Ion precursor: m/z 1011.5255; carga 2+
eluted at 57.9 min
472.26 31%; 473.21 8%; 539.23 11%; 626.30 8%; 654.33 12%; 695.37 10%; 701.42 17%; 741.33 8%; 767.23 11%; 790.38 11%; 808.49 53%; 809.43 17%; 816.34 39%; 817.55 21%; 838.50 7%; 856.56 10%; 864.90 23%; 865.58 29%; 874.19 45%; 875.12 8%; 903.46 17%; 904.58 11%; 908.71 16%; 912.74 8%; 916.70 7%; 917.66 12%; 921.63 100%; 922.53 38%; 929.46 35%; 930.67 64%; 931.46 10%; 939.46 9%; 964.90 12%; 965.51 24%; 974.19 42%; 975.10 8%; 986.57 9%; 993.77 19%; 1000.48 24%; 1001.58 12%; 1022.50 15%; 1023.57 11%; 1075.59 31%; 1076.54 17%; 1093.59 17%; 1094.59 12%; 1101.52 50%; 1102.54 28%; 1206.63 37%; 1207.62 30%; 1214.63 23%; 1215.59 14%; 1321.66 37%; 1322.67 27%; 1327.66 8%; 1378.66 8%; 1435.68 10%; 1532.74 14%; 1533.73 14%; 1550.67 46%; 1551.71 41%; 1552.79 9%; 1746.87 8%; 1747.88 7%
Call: ETVHDLLLTALDGGDPVLSG, probability 99%
Elemental formula: C88H144N22O32
Error: +2.3 ppm
Cleavages seen: 13 of 19
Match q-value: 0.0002
Observed mass: 2021.036 Da
Cleavage: one end was not made by the enzyme
Matched peaks:
ion	m/z
y5	472.26
y8	701.42
y9	816.34
y10	929.46
y11	1000.48
y12	1101.52
y13	1214.63
y14	1327.66
b6	695.37
b7	808.49
b8	921.63
b9	1022.50
b10	1093.59
b11	1206.63
b12	1321.66
b13	1378.66
b14	1435.68
b15	1550.67
b17	1746.87
b17++	874.19
b18++	930.67
b19++	974.19
y7-H2O	626.30
b7-H2O	790.38
b8-H2O	903.46
b10-H2O	1075.59
b15-H2O	1532.74
y5 iso1	473.21
b7 iso1	809.43
b8-H2O iso1	904.58
b8 iso1	922.53
y11 iso1	1001.58
b9 iso1	1023.57
b10-H2O iso1	1076.54
b10 iso1	1094.59
y12 iso1	1102.54
b11 iso1	1207.62
y13 iso1	1215.59
b12 iso1	1322.67
b15 iso1	1551.71
b17 iso1	1747.88

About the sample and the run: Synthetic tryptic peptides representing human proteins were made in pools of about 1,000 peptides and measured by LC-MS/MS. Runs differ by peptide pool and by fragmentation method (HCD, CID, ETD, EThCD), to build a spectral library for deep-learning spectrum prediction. Recorded for this sample: run type: standard; material: synthetic tryptic peptide pool. MS2 spectra: CID, acquired on Orbitrap Fusion ETD. Fragment m/z values are accurate only to about 0.5. Material: synthetic peptides.